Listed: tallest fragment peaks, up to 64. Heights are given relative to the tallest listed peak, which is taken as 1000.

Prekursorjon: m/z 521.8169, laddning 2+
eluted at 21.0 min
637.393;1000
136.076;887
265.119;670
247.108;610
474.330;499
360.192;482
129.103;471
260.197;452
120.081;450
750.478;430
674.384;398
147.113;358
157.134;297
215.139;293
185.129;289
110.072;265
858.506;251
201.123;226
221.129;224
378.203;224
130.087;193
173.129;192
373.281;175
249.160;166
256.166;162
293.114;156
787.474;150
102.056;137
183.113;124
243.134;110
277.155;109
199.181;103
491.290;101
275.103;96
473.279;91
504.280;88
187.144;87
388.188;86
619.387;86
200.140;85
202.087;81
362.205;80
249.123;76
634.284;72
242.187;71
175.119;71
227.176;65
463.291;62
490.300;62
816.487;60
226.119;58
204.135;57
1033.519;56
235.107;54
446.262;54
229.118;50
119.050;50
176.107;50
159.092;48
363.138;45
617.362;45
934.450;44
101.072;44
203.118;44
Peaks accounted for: 175.119: y1; 504.280: y4; 617.362: y5; 674.384: y6; 787.474: y7; 858.506: y8; 185.129: b2; 256.166: b3; 157.134: a2; 102.056: E immonium
Sequence: ALALGIESIR [strong]
Calculated mass: 1041.6182 Da; Intensity explained: 15%; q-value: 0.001; Species: Plasmodium falciparum; Order not shown by the fragments: A1-L2, E7-I9

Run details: Sample organism: Plasmodium falciparum 3D7. The study characterizes histone post-translational modifications in Plasmodium falciparum gametocytes across development. Histones were extracted from early (day 4, stage II), middle (day 8, stage III-IV) and late (day 12, stage V) gametocytes and analysed by mass spectrometry. Saponin-released gametocytes lysed in Triton buffer; histones acid-extracted (0.25 M HCl), TCA-precipitated, separated by SDS-PAGE, three gel slices digested with trypsin, chymotrypsin or elastase; NanoAcquity nanoLC coupled to Q Exactive Plus Orbitrap MS/MS. Recorded for this sample: strain: 3D7; material: gametocytes; extract: acid-extracted histones, in-gel digest. Cleaved with trypsin. Mass spectrometer: Q Exactive Plus.